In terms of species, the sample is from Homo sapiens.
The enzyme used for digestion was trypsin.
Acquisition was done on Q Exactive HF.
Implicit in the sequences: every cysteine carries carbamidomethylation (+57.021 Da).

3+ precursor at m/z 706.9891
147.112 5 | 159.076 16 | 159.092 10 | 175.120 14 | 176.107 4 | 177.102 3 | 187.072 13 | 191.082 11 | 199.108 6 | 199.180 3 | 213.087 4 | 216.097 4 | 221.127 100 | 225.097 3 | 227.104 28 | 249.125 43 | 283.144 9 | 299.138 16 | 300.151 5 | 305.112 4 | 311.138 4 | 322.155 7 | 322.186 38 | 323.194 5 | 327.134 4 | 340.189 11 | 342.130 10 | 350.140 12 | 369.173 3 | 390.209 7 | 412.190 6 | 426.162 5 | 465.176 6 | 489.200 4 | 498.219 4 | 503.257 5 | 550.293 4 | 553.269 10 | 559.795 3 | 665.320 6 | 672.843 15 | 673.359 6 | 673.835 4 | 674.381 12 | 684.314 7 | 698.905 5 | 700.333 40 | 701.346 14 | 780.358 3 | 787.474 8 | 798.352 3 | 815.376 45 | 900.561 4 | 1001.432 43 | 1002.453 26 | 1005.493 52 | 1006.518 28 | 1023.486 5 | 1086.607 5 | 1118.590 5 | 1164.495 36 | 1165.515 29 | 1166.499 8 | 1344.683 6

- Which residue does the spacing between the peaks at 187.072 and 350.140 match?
  Peak-to-peak difference 163.068; matches tyrosine (Y), residue mass 163.063.

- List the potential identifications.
  1) DAYYFDPEIPKDDLDFR (90%)

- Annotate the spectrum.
  a2 159.076
y1 175.120
b2 187.072
y2 322.186
int PEI 340.189
int DPE 342.130
b3 350.140
int FDPE 489.200
y8(2+) 503.257
y4 550.293
y9(2+) 559.795
y5 665.320
y11(2+) 672.843
y6 780.358
y8 1005.493
y9 1118.590
y11 1344.683